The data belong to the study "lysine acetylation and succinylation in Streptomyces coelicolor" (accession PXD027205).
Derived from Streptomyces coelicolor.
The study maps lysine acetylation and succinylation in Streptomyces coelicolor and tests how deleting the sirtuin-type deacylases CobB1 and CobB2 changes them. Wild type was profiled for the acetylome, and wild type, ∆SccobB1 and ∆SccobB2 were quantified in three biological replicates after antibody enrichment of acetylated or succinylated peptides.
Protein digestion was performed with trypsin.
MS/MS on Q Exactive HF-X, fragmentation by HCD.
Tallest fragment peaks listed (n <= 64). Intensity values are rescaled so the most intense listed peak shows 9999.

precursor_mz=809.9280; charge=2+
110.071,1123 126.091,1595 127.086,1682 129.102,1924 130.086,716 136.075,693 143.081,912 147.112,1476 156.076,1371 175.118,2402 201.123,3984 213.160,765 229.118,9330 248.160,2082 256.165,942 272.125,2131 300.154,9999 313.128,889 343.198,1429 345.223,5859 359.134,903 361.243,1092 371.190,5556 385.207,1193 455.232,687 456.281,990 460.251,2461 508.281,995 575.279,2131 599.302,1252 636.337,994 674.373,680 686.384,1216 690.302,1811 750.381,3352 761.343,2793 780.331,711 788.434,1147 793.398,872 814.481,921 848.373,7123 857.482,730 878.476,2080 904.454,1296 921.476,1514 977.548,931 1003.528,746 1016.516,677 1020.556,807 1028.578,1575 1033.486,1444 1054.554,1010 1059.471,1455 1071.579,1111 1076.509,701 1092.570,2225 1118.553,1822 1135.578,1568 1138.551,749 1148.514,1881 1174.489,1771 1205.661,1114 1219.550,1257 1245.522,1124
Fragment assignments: y1-H2O (129.102); y1-NH3 (130.086); int. AA (143.081); y1 (147.112); a2 (201.123); b2 (229.118); y2 (248.160); int. AAL (256.165); int. EAA (272.125); b3 (300.154); a4 (343.198); y3 (361.243); b4 (371.190); int. EAAL (385.207); y4 (508.281); b6 (599.302); y5 (636.337); y6-CH4SO (686.384); y6 (750.381); y7-CH4SO (857.482); y7-NH3 (904.454); y7 (921.476); y8-NH3 (1003.528); y8 (1020.556); y9-CH4SO (1071.579); y9-NH3 (1118.553); y9 (1135.578)
Candidate: VEAALDVK(carb)NQM(ox)LTK
Assignment confidence: very likely, 90%
PTMs: carbamylation on K8 and oxidation on M11; Bonds covered: 12 of 13; Protein match: Adenylosuccinate synthetase (purA, Q9X8P6)